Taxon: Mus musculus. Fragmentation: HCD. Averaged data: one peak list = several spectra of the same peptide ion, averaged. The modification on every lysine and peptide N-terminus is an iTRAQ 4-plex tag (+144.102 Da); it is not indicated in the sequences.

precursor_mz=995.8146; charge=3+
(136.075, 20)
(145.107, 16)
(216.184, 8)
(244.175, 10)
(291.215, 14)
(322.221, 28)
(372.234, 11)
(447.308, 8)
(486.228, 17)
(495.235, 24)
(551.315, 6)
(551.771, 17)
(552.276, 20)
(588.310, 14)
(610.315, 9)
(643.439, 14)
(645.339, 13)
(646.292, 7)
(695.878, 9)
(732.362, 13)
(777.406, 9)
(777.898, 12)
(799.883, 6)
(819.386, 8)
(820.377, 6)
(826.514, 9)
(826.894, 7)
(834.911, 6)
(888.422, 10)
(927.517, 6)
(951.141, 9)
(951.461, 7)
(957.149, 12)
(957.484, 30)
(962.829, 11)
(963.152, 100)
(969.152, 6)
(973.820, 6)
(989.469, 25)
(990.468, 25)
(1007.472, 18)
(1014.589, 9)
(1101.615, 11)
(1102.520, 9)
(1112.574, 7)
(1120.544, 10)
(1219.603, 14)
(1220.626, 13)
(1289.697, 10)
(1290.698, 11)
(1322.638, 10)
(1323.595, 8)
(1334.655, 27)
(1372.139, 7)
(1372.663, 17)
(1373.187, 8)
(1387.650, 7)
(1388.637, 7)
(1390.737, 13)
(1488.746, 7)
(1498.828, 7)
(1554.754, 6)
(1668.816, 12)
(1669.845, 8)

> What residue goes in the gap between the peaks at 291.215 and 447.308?
Spacing 156.093 -> arginine (R), residue mass 156.101.

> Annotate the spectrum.
* 291.215 = y1+ +K
* 447.308 = y2+ +R
* 643.439 = y4+ +PV
* 322.221 = y4++
* 1112.574 = y9+
* 1387.650 = y12+ +STS
* 1488.746 = y13+ +T
* 244.175 = b1+ +V
* 372.234 = b3+ +AG
* 588.310 = b5+ +SE
* 645.339 = b6+ +G
* 732.362 = b7+ +S
* 819.386 = b8+ +S
* 1007.472 = b10+ +ST
* 1120.544 = b11+ +L
* 1219.603 = b12+ +V
* 1334.655 = b13+ +D
* 826.514 = y7-H3PO4+
* 927.517 = y8-H3PO4+
* 1014.589 = y9-H3PO4+
* 1101.615 = y10-H3PO4+
* 551.315 = y10-H3PO4++
* 1289.697 = y12-H3PO4+
* 1390.737 = y13-H3PO4+
* 695.878 = y13-H3PO4++
* 777.406 = y14-H3PO4++
* 1668.816 = y15-H3PO4+
* 834.911 = y15-H3PO4++
* 1322.638 = y26-H3PO4++
* 888.422 = b9-H2O+
* 989.469 = b10-H2O+
* 1102.520 = b11-H2O+
* 216.184 = a1+
* 963.152 = p-H3PO4+++
* 136.075 = imm Y
* 145.107 = whole tag
* 777.898 = y14-H3PO4++ isotope
* 820.377 = b8+ isotope
* 990.468 = b10-H2O+ isotope
* 1220.626 = b12+ isotope
* 1290.698 = y12-H3PO4+ isotope
* 1388.637 = y12+ isotope
* 1669.845 = y15-H3PO4+ isotope

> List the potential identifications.
VAGSEGSSSTLVDYTSTSSTGGS(+79.97)PVRK
Certainty: near certain
Lower-ranked matches: none close

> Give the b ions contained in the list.
b1, b3, b5, b6, b7, b8, b10, b11, b12 and b13.

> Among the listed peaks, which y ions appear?
y1, y2, y4, y9, y12 and y13.

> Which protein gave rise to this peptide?
E3 ubiquitin-protein ligase RBBP6 (Rbbp6, P97868), residues 1256 to 1282.

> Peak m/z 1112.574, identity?
The annotation at m/z 1112.574 is y9+, which stands for the last 9 residues (STGGSPVRK), charge 1+.